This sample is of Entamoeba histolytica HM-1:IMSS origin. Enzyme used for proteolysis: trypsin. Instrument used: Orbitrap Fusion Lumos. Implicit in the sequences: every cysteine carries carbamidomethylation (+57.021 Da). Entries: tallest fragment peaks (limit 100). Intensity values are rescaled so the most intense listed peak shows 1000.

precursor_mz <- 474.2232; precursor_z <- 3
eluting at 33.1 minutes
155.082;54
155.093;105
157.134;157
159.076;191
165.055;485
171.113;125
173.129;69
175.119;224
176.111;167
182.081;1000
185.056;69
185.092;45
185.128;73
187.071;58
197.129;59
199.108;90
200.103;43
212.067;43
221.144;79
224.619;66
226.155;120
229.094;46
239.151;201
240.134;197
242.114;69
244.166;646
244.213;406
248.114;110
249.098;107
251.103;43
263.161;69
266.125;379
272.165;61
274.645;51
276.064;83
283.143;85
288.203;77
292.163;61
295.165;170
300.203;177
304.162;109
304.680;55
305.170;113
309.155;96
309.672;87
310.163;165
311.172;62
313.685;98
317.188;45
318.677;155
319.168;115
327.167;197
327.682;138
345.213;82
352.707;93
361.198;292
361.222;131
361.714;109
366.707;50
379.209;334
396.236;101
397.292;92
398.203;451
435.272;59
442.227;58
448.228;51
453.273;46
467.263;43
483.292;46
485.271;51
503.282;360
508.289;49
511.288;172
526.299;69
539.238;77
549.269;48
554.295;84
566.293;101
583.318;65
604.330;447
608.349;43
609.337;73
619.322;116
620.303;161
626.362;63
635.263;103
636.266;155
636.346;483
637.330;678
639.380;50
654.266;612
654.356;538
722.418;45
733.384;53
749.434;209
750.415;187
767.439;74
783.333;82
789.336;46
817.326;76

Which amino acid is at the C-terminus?
It is lysine (K).

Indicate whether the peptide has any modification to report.
The answer is no.

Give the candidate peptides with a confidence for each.
HQICDYTGTTPK - 99%

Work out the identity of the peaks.
* 244.166 = y2+
* 345.213 = y3+
* 503.282 = y5+
* 604.330 = y6+
* 266.125 = b2+
* 379.209 = b3+
* 539.238 = b4+
* 654.266 = b5+
* 817.326 = b6+
* 226.155 = y2-H2O+
* 485.271 = y5-H2O+
* 248.114 = b2-H2O+
* 249.098 = b2-NH3+
* 361.198 = b3-H2O+
* 789.336 = a6+

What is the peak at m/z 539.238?
The signal at m/z 539.238 corresponds to b4+, namely the first 4 residues (HQIC), charge 1+.

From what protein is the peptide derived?
Galactose-specific adhesin 170kD subunit (EHI_077500, C4M8N3), residues 626 to 637 (other genes whose proteins hold it: 1).